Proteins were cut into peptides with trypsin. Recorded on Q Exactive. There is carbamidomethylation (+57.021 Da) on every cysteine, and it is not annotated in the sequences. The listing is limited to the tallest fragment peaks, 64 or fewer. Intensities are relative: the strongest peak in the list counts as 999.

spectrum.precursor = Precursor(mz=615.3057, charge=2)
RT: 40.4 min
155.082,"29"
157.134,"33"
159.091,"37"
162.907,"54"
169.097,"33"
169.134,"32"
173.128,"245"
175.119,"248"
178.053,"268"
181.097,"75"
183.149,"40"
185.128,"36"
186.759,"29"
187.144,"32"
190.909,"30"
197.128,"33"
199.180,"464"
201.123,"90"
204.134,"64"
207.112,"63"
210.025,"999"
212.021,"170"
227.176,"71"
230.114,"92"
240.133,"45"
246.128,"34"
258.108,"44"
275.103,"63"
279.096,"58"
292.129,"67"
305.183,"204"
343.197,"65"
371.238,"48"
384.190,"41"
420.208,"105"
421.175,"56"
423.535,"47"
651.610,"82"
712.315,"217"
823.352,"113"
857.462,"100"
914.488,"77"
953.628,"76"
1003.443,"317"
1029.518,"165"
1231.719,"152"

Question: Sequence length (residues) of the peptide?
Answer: Number of residues: 10.

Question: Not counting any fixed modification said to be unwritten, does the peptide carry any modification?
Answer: No reportable modification.

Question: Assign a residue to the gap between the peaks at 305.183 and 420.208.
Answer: Gap 115.025: aspartate (D), residue mass 115.027.

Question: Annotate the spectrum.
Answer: a2 = 199.18, y2 = 204.13, b2 = 227.18, y3 = 305.18, y4 = 420.21, int. YQE = 421.18, y6 = 712.32, y7-NH3 = 823.35, y8 = 1003.44

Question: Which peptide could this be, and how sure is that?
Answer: LIYQEYDTGK
Probability: 0.99

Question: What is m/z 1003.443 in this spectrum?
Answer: The peak at m/z 1003.443 comes from y8, that is, the last 8 residues (YQEYDTGK), charge 1+.

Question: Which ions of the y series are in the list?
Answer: y2, y3, y4, y6 and y8.

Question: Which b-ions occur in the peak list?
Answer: b2.

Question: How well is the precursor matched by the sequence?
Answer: m/z (calc) = 615.3061; error = -0.6 ppm.